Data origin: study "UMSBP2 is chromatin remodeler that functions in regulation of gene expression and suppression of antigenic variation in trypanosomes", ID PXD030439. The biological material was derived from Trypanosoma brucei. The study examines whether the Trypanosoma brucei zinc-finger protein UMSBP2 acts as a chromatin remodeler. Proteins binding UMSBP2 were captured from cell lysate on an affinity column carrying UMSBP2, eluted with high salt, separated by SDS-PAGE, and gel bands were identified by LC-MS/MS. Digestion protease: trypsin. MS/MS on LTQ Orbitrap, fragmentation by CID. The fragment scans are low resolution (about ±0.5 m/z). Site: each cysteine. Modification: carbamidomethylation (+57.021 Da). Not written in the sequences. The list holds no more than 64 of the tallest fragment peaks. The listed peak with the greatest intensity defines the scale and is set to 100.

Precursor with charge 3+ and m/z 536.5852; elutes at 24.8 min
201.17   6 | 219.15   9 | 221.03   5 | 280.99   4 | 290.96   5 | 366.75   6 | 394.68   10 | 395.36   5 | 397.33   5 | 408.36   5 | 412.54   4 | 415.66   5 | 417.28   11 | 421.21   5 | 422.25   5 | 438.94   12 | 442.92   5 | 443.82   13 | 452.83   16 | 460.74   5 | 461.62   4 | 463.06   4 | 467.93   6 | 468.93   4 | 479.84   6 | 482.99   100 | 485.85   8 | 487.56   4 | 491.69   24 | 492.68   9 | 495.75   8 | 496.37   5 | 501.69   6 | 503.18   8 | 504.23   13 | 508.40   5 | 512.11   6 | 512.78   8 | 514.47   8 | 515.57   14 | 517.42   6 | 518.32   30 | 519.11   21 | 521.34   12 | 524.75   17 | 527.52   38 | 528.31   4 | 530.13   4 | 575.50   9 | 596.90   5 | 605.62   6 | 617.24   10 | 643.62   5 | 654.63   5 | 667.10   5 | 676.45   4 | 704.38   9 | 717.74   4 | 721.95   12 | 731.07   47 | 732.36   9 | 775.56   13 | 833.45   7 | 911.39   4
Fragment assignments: b13^2+ at 731.07, a5 at 518.32, b8^2+ at 452.83, b8-H2O^2+ at 443.82, y7 at 775.56, y8^2+ at 438.94, b7^2+ at 417.28, b11^2+ at 617.24, y6 at 704.38, y5 at 575.50, b6 at 732.36, y13^3+ at 503.18, b7 at 833.45, b9^2+ at 517.42, b12^2+ at 667.10
Peptide call: THSYGWTAEEAVEK (98%)
PTMs: none
Precursor error: +4.6 ppm
Intensity explained: 30%
Bonds covered: 8 of 13
From protein: cysteine desulfurase (Tb11.55.0013, Q386Y7)
Species: Trypanosoma brucei
Order taken from the database: H2-W6, E10-A11